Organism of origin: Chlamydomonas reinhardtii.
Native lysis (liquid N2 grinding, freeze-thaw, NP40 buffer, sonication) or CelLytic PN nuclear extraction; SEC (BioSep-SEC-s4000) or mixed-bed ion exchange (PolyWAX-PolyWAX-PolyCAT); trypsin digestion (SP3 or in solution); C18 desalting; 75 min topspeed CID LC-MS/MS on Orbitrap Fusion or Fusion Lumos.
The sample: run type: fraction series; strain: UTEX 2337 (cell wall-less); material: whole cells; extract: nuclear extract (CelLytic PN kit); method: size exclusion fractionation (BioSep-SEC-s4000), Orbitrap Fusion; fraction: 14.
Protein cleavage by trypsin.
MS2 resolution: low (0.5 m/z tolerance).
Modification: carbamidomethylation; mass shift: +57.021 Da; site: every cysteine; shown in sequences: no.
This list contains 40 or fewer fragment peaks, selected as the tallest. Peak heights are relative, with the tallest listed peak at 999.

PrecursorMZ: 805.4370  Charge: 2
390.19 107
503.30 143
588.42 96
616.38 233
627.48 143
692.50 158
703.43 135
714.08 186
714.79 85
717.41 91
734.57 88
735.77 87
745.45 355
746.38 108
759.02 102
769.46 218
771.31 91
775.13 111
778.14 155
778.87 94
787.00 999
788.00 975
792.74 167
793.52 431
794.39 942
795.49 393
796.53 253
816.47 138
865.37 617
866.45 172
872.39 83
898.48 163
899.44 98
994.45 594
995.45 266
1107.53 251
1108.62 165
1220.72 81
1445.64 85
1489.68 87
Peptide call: LLYLLEAPEYVMR
P(correct): 99%
Formula: C76H120N16O20S
Monoisotopic mass: 1608.8586 Da
Precursor mass error: +0.6 ppm
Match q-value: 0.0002
Protein match: EF-hand domain-containing protein (CHLRE_09g402404v5, A0A2K3DF31)
Protein's organism: Chlamydomonas reinhardtii
Observed mass: 1608.859 Da
Order taken from the database: P8-R13
What each peak is:
390.19 107 (b3)
503.30 143 (b4)
588.42 96 (a5)
616.38 233 (b5)
627.48 143 (?)
692.50 158 (y11^2)
703.43 135 (?)
714.08 186 (?)
714.79 85 (?)
717.41 91 (a6)
734.57 88 (?)
735.77 87 (?)
745.45 355 (b6)
746.38 108 (b6 M+1)
759.02 102 (?)
769.46 218 (?)
771.31 91 (?)
775.13 111 (?)
778.14 155 (?)
778.87 94 (?)
787.00 999 (?)
788.00 975 (?)
792.74 167 (?)
793.52 431 (?)
794.39 942 (y6)
795.49 393 (y6 M+1)
796.53 253 (?)
816.47 138 (b7)
865.37 617 (y7)
866.45 172 (y7 M+1)
872.39 83 (?)
898.48 163 (?)
899.44 98 (?)
994.45 594 (y8)
995.45 266 (y8 M+1)
1107.53 251 (y9)
1108.62 165 (y9 M+1)
1220.72 81 (y10)
1445.64 85 (?)
1489.68 87 (?)